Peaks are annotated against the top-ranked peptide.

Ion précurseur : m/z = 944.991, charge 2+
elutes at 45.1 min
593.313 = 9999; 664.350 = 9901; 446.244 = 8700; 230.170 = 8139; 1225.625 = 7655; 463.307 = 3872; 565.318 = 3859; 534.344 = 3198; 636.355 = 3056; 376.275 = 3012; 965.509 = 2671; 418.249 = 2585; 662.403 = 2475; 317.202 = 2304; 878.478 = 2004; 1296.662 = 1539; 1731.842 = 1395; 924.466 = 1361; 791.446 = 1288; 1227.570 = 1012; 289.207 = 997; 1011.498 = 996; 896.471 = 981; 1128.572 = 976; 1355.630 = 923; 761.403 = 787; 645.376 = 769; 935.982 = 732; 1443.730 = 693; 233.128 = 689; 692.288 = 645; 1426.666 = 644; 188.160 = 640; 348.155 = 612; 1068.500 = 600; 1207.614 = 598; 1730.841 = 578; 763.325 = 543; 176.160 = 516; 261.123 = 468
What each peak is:
- 376.275: y1
- 463.307: y2
- 534.344: y3
- 662.403: y4
- 791.446: y5
- 878.478: y6
- 965.509: y7
- 1128.572: y8
- 1225.625: y9
- 1296.662: y10
- 1443.730: y11
- 317.202: b1
- 446.244: b2
- 593.313: b3
- 664.350: b4
- 761.403: b5
- 924.466: b6
- 1011.498: b7
- 1227.570: b9
- 1355.630: b10
- 1426.666: b11
- 645.376: y4-NH3
- 1207.614: y9-H2O
- 289.207: a1
- 418.249: a2
- 565.318: a3
- 636.355: a4
- 896.471: a6
- 935.982: prec-H2O++
- 233.128: internal PY-CO
- 261.123: internal PY
- 348.155: internal EFA
- 692.288: internal PYSSEQ
- 230.170: intact tag
Putative IDs:
* [TMT6plex]-SEFAPYSSEQASK[TMT6plex] | 0.99
Modifications: a TMT 6/10/11-plex tag on the N-terminus and a TMT 6/10/11-plex tag on K13 | Monoisotopic mass: 1887.9620 Da | Backbone bonds with an ion: 12 of 12 | From protein: Isoleucine--tRNA ligase, cytoplasmic (IleRS, Q8MSW0) | Location: 1061-1073 | Species: Drosophila melanogaster | Order taken from the database: none

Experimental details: organism=Drosophila melanogaster. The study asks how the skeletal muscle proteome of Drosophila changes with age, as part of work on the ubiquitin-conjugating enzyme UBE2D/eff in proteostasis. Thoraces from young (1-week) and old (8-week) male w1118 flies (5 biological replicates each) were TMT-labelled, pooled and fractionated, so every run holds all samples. Sample details: run type: fraction series; strain: w1118; material: thorax (skeletal muscle), male; mixed conditions: age 1 week and 8 weeks; fraction: 12. Proteolytic enzyme: trypsin. How were the spectra acquired? On Orbitrap Fusion, using HCD.